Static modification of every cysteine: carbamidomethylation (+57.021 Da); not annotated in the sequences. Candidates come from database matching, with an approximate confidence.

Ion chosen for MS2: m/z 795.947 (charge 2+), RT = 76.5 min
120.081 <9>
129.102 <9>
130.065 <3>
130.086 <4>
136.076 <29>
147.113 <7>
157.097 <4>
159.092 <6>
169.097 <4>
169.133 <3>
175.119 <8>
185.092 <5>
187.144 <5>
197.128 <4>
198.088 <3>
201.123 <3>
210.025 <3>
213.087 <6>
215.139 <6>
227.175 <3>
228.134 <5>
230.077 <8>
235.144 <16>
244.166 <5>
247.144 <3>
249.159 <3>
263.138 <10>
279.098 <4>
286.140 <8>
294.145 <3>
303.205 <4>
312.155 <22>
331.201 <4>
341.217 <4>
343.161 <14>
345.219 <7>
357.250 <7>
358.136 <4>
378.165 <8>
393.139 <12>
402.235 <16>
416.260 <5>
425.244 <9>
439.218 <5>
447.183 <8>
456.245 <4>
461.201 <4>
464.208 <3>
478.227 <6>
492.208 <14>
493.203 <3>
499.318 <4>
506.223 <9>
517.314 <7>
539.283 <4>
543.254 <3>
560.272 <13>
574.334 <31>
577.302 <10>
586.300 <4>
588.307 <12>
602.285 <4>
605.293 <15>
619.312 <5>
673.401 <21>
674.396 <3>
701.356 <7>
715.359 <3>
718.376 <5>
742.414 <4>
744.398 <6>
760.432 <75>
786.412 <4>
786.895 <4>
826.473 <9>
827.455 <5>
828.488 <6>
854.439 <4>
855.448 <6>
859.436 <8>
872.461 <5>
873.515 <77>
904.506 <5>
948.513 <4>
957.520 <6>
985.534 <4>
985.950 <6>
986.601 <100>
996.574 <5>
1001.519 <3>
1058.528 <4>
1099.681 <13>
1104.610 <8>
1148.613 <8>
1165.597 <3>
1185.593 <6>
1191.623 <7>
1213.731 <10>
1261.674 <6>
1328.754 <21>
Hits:
* VYDNILLSVGTAGIR (firm)
Theoretical neutral mass: 1589.8777 Da
Intensity explained: 61%
Bonds covered: 12 of 14
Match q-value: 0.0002
Protein: Uncharacterized protein (PBR_1494, D8DTR0)
Position in protein: 125-139
Observed mass: 1589.879 Da
Stretches of unproven order: V1-Y2, G13-I14
Labelled peaks: 986.601: y10; 873.515: y9; 760.432: y8; 574.334: y6; 136.076: Imm-Y; 1328.754: y13; 673.401: y7; 235.144: a2; 605.293: b5; 492.208: b4; 343.161: int(DNI); 1099.681: y11; 393.139: int(YDN); 1213.731: y12; 577.302: a5; 263.138: b2; 506.223: int(YDNI); 129.102: int(VG-CO); 378.165: b3; 230.077: int(DN); 175.119: y1; 701.356: b6-NH3; 517.314: y5; 345.219: y3; 228.134: int(NI); 718.376: b6; 416.260: y4; 341.217: int(NIL); 456.245: int(DNIL); 279.098: int(YD); 742.414: y8-H2O; 157.097: int(VG); 227.175: int(IL); 201.123: int(LS)

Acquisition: Sampled organism(s): Segatella baroniae B14. The sample: strain: B14; material: cells; medium: M2-B. The peptides come from proteins digested with trypsin. Spectra were recorded on Q Exactive HF using HCD fragmentation.